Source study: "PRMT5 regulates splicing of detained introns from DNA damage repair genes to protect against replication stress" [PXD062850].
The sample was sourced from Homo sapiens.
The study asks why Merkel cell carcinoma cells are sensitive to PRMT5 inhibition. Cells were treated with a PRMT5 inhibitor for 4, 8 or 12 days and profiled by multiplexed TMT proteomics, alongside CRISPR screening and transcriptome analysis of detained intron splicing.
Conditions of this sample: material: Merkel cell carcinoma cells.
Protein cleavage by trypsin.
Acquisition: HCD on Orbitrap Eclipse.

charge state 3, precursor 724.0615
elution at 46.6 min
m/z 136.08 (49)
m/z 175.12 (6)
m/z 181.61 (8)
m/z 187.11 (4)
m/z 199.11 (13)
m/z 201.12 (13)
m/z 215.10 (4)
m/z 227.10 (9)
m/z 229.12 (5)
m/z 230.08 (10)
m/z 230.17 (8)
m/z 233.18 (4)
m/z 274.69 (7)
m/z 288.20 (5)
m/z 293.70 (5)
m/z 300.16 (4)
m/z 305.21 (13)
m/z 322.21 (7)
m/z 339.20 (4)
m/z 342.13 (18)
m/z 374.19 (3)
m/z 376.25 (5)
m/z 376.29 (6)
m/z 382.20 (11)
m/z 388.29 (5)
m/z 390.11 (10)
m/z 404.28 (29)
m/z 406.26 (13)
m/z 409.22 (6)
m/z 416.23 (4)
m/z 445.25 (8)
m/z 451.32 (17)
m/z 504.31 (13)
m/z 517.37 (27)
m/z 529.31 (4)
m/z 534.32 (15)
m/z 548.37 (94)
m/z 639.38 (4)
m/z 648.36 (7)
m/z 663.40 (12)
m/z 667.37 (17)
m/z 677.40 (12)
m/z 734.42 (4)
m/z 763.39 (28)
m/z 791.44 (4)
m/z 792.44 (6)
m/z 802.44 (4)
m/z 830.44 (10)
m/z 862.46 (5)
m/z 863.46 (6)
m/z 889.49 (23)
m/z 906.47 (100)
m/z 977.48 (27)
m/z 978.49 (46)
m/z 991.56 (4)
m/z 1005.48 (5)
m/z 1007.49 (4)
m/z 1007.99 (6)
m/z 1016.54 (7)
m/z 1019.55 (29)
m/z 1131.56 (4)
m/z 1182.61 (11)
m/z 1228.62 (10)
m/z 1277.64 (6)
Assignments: imm Y at 136.08, internal-PE-CO at 199.11, internal-DI-CO at 201.12, internal-PE at 227.10, internal-DI at 229.12, internal-GGD at 230.08, y2^2 at 274.69, intact tag at 305.21, internal-PED at 342.13, a1 at 376.29, internal-C[+57.0215]GGD at 390.11, b1 at 404.28, y5^2 at 445.25, y1 at 451.32, b2 at 517.37, y2 at 548.37, y3 at 663.40, b3 at 677.40, b4 at 734.42, b5 at 791.44, y4 at 792.44, y5 at 889.49, b6 at 906.47, a7 at 991.56, b7 at 1019.55, b8 at 1182.61
Sequences that fit:
  [+304.2071]-VLC[+57.0215]GGDIYVPEDPK[+304.2071], 0.99
Mods: a TMTpro tag on the N-terminus, carbamidomethylation on C3 and a TMTpro tag on K14 | Elemental formula: C85[13C]14H158N18[15N]4O29S | Calculated monoisotopic mass: 2169.1637 Da | Explained intensity: 61% | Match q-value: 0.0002 | Protein: 4-trimethylaminobutyraldehyde dehydrogenase (ALDH9A1, P49189) | Protein positions: 353-366 | Species: Homo sapiens | Neutral mass: 2169.163 Da